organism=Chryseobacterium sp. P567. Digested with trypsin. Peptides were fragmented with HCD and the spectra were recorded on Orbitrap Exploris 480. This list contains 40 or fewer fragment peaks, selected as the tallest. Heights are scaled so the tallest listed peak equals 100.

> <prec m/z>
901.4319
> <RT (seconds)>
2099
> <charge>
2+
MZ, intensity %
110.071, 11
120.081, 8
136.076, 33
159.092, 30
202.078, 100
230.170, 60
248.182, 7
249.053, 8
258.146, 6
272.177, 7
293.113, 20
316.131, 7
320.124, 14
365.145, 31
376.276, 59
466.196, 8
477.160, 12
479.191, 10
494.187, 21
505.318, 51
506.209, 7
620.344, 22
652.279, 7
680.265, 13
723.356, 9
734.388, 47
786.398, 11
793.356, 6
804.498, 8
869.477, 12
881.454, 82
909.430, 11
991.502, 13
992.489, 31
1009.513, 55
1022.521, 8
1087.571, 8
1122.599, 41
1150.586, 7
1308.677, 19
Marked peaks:
376.276 y1
505.318 y2
620.344 y3
734.388 y4
881.454 y5
1009.513 y6
1122.599 y7
1308.677 y8
365.145 b3
494.187 b4
680.265 b5
793.356 b6
991.502 y6-H2O
992.489 y6-NH3
477.160 b4-NH3
466.196 a4
293.113 internal YE
316.131 internal EW
479.191 internal YEW
120.081 Imm-F
136.076 Imm-Y
159.092 Imm-W
230.170 tag ion
Candidate peptides: {"SNYEWLQFNDEK(tmt)": "99%"}
Error: -1.6 ppm
Intensity explained: 74%
Bond coverage: 9 of 11
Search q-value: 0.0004
Protein match: Small ribosomal subunit protein uS4 (rpsD, A0A411DNE1)
Residues: 162-173
Observed mass: 1800.849 Da
Order not shown by the fragments: S1-Y3